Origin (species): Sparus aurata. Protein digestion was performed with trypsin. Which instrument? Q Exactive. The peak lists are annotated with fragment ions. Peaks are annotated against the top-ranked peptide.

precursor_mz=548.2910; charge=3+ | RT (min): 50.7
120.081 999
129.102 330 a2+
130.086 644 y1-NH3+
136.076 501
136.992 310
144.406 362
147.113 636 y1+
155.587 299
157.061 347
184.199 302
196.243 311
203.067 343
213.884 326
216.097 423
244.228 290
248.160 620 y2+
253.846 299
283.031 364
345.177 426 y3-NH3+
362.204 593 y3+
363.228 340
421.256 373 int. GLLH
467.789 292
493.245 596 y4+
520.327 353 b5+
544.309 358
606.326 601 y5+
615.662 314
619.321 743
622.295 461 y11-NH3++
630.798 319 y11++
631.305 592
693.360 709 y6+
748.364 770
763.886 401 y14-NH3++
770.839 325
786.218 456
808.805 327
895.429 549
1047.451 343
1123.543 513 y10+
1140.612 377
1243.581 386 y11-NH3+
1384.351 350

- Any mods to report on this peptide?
  None to report.

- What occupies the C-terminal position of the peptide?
  K = lysine.

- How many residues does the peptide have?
  Number of residues: 15.

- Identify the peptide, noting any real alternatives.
  VGLLHSQNTSLMNTK
Reliability: confident

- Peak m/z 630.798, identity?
  The signal at m/z 630.798 corresponds to y11++, namely the last 11 residues (HSQNTSLMNTK), charge 2+.

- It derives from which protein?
  Myosin heavy chain, fast skeletal muscle (LOC115575705, A0A671XK63), residues 1734 to 1748 (other genes whose proteins hold it: 6).

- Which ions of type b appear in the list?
  b5.